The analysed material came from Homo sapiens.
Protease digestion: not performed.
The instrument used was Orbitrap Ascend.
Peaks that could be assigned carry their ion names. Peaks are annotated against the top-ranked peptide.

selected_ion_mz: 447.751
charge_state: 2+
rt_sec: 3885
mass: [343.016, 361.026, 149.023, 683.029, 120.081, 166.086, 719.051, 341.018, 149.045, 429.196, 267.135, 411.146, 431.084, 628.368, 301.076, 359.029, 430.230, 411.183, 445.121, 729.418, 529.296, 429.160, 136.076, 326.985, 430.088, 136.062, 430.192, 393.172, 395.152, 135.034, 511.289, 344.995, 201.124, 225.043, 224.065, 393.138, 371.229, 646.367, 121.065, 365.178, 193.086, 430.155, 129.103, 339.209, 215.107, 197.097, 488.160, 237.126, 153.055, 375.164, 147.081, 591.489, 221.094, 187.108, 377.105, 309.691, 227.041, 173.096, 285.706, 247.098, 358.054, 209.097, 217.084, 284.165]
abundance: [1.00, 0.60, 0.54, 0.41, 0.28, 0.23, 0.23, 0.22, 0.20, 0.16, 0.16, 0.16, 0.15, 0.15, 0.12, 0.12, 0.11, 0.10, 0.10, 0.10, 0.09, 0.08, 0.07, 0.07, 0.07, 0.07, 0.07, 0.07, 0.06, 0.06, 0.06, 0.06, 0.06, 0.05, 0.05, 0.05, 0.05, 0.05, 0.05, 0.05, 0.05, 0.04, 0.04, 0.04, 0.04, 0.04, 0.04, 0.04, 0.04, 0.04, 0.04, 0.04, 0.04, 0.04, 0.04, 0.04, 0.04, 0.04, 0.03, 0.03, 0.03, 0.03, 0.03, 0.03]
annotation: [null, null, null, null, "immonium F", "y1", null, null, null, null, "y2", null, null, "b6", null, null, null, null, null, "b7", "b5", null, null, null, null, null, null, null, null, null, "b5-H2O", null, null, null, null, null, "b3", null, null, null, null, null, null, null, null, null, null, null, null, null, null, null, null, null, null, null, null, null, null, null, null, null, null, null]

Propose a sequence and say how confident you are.
KELSAVTF
Assignment confidence: strong

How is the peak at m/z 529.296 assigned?
The ion at m/z 529.296 is b5, corresponding to the first 5 residues (KELSA), charge 1+.

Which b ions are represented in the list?
b3, b5, b6 and b7.

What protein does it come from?
Signal transducer and activator of transcription 1-alpha/beta (STAT1, P42224), residues 637 to 644.